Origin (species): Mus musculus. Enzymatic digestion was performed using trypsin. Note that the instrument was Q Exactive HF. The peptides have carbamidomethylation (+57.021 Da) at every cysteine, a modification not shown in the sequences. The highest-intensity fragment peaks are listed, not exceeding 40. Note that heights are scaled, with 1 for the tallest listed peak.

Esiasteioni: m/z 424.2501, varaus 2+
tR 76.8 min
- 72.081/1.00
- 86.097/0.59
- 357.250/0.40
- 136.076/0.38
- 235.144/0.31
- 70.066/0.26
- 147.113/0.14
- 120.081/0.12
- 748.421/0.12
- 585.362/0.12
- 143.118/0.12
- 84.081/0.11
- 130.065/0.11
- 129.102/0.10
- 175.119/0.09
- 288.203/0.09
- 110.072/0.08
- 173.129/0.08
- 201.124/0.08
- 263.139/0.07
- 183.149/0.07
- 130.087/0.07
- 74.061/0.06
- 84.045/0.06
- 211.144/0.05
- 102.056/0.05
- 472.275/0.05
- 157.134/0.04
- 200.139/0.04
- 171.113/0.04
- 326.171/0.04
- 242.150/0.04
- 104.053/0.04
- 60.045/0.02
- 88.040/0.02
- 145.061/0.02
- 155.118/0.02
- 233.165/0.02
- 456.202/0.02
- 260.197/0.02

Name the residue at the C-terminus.
K (lysine).

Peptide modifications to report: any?
No, there is none to report.

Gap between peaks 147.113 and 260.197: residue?
The match is leucine or isoleucine (L/I): gap 113.084, residue mass 113.084.

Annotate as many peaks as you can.
mz,ion
72.081,immonium V
86.097,immonium L/I
357.250,y(3)
136.076,immonium Y
235.144,a(2)
70.066,immonium P
147.113,y(1)
748.421,y(6)
585.362,y(5)
84.081,immonium K-NH3
129.102,y(1)-H2O
263.139,b(2)
183.149,int(PL-CO)
130.087,y(1)-NH3
211.144,int(PL)
472.275,y(4)
326.171,int(IDP)
88.040,immonium D
260.197,y(2)

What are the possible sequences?
VYIDPLK (99%)

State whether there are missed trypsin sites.
No missed sites.